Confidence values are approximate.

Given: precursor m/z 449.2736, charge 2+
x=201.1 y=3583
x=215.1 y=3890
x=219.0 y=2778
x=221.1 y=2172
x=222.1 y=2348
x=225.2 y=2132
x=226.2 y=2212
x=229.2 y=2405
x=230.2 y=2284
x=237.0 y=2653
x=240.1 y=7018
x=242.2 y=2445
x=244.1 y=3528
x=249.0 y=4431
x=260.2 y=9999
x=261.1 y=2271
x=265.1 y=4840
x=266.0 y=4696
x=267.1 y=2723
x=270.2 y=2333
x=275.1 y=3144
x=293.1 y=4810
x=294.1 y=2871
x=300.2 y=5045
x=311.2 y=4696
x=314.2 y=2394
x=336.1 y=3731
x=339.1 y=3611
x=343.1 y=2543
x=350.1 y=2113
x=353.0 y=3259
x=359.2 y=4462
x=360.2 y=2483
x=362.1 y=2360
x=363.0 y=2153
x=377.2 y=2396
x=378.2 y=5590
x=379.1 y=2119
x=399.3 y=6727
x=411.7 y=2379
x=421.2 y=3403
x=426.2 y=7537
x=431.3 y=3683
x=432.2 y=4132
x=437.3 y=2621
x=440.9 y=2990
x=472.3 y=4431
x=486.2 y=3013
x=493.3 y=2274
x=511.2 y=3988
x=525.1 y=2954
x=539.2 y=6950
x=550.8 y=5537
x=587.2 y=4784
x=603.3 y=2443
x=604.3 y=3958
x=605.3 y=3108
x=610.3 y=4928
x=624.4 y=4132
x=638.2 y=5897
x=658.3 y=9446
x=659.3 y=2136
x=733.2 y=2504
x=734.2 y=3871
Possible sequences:
  (pyro)-QKADIVIK (secure, 99%)
Monoisotopic mass: 896.5331 Da; Error: -0.5 ppm; Bond coverage: 5 of 7; Source protein: Adenine deaminase (adeC, P39761); Organism: Bacillus subtilis; Neutral mass: 896.533 Da; Residues whose order the peaks leave open: Q1-K2, I7-K8
Annotated peaks:
b2-H2O: 222.1
b2: 240.1
y2-H2O: 242.2
y2: 260.2
b3-H2O: 293.1
b3: 311.2
y3: 359.2
b4: 426.2
y4: 472.3
b5: 539.2
y5: 587.2
b6: 638.2
y6: 658.3
y6 isotope: 659.3

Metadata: The sample was prepared from Bacillus subtilis subsp. subtilis NCIB 3610 = ATCC 6051 = DSM 10. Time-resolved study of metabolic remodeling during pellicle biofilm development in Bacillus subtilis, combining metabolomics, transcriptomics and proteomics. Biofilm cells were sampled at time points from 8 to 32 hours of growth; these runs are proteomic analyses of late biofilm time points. Recorded for this sample: strain: NCIB 3610; material: pellicle biofilm cells; time: 32 h. Protein digestion was performed with trypsin. The spectra were recorded with HCD fragmentation. The fragment scans are low resolution (about ±0.5 m/z).